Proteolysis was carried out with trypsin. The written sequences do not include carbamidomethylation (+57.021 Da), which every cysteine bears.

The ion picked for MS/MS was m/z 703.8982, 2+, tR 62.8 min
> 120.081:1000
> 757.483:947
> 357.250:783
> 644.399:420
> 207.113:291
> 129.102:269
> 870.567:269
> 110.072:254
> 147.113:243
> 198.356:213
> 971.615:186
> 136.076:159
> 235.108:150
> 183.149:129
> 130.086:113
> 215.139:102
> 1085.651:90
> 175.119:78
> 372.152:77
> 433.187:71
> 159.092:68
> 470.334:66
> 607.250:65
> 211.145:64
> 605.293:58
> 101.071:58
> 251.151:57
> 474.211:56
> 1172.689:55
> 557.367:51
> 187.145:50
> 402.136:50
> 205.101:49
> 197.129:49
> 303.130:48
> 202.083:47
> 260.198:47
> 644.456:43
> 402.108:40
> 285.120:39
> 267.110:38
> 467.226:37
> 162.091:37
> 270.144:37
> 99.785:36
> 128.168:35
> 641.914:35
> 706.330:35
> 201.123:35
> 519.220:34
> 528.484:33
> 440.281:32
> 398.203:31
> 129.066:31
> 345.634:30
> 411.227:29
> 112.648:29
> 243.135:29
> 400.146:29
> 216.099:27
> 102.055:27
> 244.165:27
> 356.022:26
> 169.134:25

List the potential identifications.
FSSNTILSSLPIK
Reliability: confident

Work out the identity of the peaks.
120.081: imm. F
129.102: y1-H2O
130.086: y1-NH3
147.113: y1
183.149: int. LP-CO
187.145: int. TI-CO
197.129: int. TI-H2O
201.123: int. LS
202.083: int. SN
207.113: a2
211.145: int. LP
215.139: int. TI
216.099: int. NT
235.108: b2
260.198: y2
285.120: int. SNT-H2O
303.130: int. SNT
357.250: y3
470.334: y4
519.220: b5-H2O
557.367: y5
644.399: y6
757.483: y7
870.567: y8
971.615: y9
1085.651: y10
1172.689: y11

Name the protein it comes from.
Putative granulin (A0A3Q0KSR3), residues 362 to 374 (not unique: other genes encoding it, 1).

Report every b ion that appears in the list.
b2.

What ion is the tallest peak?
The signal at m/z 120.081 corresponds to imm. F, namely the immonium ion of phenylalanine.

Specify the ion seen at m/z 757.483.
The ion at m/z 757.483 is y7, corresponding to the last 7 residues (LSSLPIK), charge 1+.